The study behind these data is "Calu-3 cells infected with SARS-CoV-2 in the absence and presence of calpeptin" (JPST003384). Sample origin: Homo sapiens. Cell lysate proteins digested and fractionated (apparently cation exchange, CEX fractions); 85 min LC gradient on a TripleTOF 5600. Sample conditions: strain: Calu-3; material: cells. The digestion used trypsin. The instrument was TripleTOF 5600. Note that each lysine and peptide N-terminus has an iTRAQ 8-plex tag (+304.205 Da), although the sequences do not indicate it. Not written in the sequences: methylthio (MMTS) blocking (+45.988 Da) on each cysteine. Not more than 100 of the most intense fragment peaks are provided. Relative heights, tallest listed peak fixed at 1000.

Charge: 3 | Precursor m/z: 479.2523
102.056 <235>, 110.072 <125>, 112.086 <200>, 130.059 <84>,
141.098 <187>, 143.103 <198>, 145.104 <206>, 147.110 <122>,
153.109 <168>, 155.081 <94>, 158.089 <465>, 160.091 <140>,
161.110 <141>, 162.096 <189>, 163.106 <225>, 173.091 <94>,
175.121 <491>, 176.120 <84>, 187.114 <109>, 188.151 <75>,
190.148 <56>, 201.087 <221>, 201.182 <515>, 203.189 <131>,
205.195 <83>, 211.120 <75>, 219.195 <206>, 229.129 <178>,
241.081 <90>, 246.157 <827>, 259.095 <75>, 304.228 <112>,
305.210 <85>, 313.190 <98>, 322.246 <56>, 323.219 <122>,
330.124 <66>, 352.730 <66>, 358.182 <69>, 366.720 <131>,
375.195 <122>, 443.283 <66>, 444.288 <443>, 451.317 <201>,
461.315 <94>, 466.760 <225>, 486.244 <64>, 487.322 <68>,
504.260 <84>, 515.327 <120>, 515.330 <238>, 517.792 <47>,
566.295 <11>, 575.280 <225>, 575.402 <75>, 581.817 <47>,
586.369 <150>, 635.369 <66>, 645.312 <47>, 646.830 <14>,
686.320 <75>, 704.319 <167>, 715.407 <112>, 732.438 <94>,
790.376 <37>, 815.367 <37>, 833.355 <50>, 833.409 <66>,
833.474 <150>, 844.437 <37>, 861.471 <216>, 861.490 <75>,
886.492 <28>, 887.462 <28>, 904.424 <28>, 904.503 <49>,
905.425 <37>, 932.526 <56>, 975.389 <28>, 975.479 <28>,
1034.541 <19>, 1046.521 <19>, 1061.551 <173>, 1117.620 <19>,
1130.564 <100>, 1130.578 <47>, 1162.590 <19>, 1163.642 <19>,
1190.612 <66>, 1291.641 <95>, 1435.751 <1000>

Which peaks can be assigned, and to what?
175.121 is y1 +R; 246.157 is y2 +A; 375.195 is y3 +E; 575.280 is y5 +AE; 704.319 is y6 +E; 833.355 is y7 +E; 461.315 is b1 +R; 732.438 is b4 +AAE; 366.720 is b4^2+; 861.471 is b5 +E; 932.526 is b6 +A; 466.760 is b6^2+; 1061.551 is b7 +E; 1190.612 is b8 +E; 229.129 is y2-NH3; 686.320 is y6-H2O; 815.367 is y7-H2O; 515.327 is b2-NH3; 586.369 is b3-NH3; 715.407 is b4-NH3; 844.437 is b5-NH3; 575.402 is a3; 1435.751 is p; 102.056 is imm(E); 112.086 is imm(R-NH3)

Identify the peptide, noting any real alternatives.
RAAEEAEEAR (confidence 0.99)

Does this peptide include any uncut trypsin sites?
The sequence shows 1: after R1.

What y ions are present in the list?
y1, y2, y3, y5, y6 and y7.

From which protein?
Plectin (PLEC, Q15149), residues 2225 to 2234.

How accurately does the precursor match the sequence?
Using the theoretical m/z of 479.2529, one obtains an error of -1.3 ppm.